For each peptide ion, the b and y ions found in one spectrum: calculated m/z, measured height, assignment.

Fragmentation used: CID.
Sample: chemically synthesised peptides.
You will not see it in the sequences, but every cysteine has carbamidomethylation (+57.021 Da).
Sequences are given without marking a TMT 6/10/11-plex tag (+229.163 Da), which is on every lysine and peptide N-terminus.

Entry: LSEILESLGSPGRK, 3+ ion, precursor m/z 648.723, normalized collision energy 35
343.254 30 b1
343.729 5 y4++
376.276 18 y1
387.245 7 y5++
415.756 7 y6++
430.286 9 b2
472.298 9 y7++
515.814 100 y8++
559.329 39 b3
580.335 14 y9++
636.877 34 y10++
672.413 45 b4
686.451 20 y4
693.419 50 y11++
757.941 32 y12++
773.483 5 y5
785.497 59 b5
801.457 77 y13++
830.505 30 y6
914.540 57 b6
943.589 7 y7
1001.572 20 b7
1030.621 9 y8
1114.656 5 b8
1159.663 5 y9
1171.677 5 b9
1258.709 7 b10
1272.747 5 y10

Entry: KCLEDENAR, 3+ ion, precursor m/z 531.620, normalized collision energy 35
175.119 17 y1
246.156 3 y2
294.218 4 b1++
360.199 19 y3
367.159 3 y6++
374.233 13 b2++
423.701 3 y7++
430.775 19 b3++
489.242 57 y4
495.296 39 b4++
503.717 20 y8++
552.810 100 b5++
587.428 9 b1
604.269 14 y5
617.331 43 b6++
674.353 61 b7++
709.871 46 b8++
733.311 11 y6
747.459 1 b2
846.395 4 y7
989.585 1 b4
1006.426 3 y8

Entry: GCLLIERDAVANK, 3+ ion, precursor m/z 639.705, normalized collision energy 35
287.192 3 b1
330.716 2 y4++
366.234 4 y5++
376.276 15 y1
447.222 9 b2
490.319 27 y2
501.798 75 y7++
536.313 27 b7++
560.306 21 b3
561.356 72 y3
566.320 6 y8++
593.826 100 b8++
622.862 7 y9++
629.345 8 b9++
660.424 23 y4
673.390 44 b4
679.404 30 y10++
714.398 16 b11++
731.461 39 y5
735.946 13 y11++
771.419 35 b12++
786.474 45 b5
815.961 11 y12++
846.488 23 y6
915.517 41 b6
1002.589 1 y7
1071.618 1 b7
1186.645 5 b8
1356.751 2 b10
1357.800 2 y10
1427.788 1 b11

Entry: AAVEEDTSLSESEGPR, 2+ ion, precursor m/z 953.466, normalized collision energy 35
301.207 13 b1
329.193 20 y3
372.244 27 b2
458.236 2 y4
471.313 23 b3
545.268 25 y5
600.355 26 b4
674.310 4 y6
729.398 19 b5
761.342 14 y7
844.425 95 b6
874.427 10 y8
945.473 1 b7
961.458 7 y9
1032.505 12 b8
1062.506 100 y10
1145.589 9 b9
1177.533 23 y11
1232.621 7 b10
1306.576 24 y12
1361.663 15 b11
1435.618 25 y13
1448.695 4 b12
1534.687 15 y14
1577.738 19 b13
1605.724 16 y15
1634.759 4 b14
1731.812 4 b15

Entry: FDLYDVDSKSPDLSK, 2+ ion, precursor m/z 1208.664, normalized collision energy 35
376.276 6 y1
377.239 3 b1
463.308 7 y2
492.266 26 b2
576.392 48 y3
605.350 8 b3
660.400 17 y8++
691.419 4 y4
717.914 5 y9++
767.448 22 y10++
768.413 13 b4
771.416 2 b9++
788.472 27 y5
814.932 1 b10++
824.962 6 y11++
863.459 2 b11++
875.504 19 y6
883.440 65 b5
906.493 5 y12++
920.972 38 b12++
963.035 38 y13++
977.514 5 b13++
982.508 9 b6
1021.030 6 b14++
1097.535 100 b7
1184.567 3 b8
1232.761 6 y7
1319.793 91 y8
1434.820 15 y9
1533.889 38 y10
1541.825 14 b9
1628.857 12 b10
1648.916 10 y11
1725.910 1 b11
1811.979 4 y12
1840.937 39 b12
1925.063 8 y13
1954.021 2 b13

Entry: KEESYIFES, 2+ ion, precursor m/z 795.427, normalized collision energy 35
466.776 7 b4++
548.308 48 b5++
587.428 2 b1
604.850 67 b6++
678.384 68 b7++
716.471 3 b2
742.906 100 b8++
845.513 3 b3
932.545 3 b4
1095.609 9 b5
1208.693 13 b6
1355.761 3 b7